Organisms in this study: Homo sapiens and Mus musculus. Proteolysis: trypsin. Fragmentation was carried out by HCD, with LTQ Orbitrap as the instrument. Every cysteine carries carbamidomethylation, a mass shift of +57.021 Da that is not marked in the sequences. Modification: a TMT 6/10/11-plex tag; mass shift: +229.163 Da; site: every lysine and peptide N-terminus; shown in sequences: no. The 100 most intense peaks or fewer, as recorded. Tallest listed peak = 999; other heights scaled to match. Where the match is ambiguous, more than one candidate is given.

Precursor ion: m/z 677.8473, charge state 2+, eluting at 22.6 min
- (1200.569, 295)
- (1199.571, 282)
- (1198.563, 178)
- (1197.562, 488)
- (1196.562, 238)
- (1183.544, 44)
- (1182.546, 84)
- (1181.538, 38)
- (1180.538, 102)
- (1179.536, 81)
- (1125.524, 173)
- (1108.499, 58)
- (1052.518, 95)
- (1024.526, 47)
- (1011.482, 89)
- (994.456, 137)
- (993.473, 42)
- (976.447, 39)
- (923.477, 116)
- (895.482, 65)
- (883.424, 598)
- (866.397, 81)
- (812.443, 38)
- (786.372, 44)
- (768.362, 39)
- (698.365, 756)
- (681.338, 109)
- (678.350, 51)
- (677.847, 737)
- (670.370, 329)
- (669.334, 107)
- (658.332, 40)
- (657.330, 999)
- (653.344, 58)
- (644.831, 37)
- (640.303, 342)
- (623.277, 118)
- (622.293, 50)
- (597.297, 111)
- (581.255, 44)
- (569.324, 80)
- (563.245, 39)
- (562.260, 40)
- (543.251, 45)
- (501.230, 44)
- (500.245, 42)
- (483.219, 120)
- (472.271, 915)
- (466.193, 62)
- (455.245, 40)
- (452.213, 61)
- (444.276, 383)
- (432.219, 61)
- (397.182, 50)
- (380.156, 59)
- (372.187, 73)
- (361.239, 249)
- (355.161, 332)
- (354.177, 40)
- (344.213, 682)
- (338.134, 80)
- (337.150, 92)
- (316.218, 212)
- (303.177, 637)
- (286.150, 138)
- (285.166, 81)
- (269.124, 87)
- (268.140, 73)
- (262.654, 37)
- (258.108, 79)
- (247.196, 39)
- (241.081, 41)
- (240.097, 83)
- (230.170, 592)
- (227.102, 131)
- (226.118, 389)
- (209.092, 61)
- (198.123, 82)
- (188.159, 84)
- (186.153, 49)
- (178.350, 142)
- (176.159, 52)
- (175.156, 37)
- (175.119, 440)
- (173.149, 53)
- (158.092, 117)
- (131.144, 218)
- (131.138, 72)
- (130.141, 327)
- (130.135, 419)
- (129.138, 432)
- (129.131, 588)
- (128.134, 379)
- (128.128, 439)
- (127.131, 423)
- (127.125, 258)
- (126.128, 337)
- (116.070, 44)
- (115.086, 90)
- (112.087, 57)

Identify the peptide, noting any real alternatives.
NQPEPQEQR
ID confidence: almost certain
Runners-up: -

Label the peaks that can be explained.
y1+ (175.119) | y2+ (303.177) | y3+ (432.219) | y5+ (657.330) | y6+ (786.372) | y7+ (883.424) | y8+ (1011.482) | b1+ (344.213) | b2+ (472.271) | b3+ (569.324) | b4+ (698.365) | b6+ (923.477) | b7+ (1052.518) | y1-NH3+ (158.092) | y2-H2O+ (285.166) | y2-NH3+ (286.150) | y4-NH3+ (543.251) | y5-NH3+ (640.303) | y6-H2O+ (768.362) | y7-NH3+ (866.397) | y8-H2O+ (993.473) | y8-NH3+ (994.456) | b2-NH3+ (455.245) | b4-NH3+ (681.338) | a1+ (316.218) | a2+ (444.276) | a4+ (670.370) | a6+ (895.482) | a7+ (1024.526) | precursor-NH3++ (669.334) | precursor++ (677.847) | int QP-CO (198.123) | int PE-H2O (209.092) | int QP (226.118) | int PE (227.102) | int QE-H2O (240.097) | int QE (258.108) | int QPE-H2O (337.150) | int QPE (355.161) | int QPEP (452.213) | int PQEQ (483.219) | int PEPQE (581.255) | imm R-NH3 (112.087) | intact tag (230.170) | reporter (126.128) | reporter (127.125) | reporter (127.131) | reporter (128.128) | reporter (128.134) | reporter (129.131) | reporter (129.138) | reporter (130.135) | reporter (130.141) | reporter (131.138) | reporter (131.144) | y5+ isotope (658.332) | precursor++ isotope (678.350)

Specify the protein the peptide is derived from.
PHD finger protein 1 (PHF1, O43189, Homo sapiens), residues 395 to 403.

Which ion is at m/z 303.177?
It is y2+ at m/z 303.177: the last 2 residues (QR), charge 1+.

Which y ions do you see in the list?
y1, y2, y3, y5, y6, y7 and y8.

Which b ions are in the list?
b1, b2, b3, b4, b6 and b7.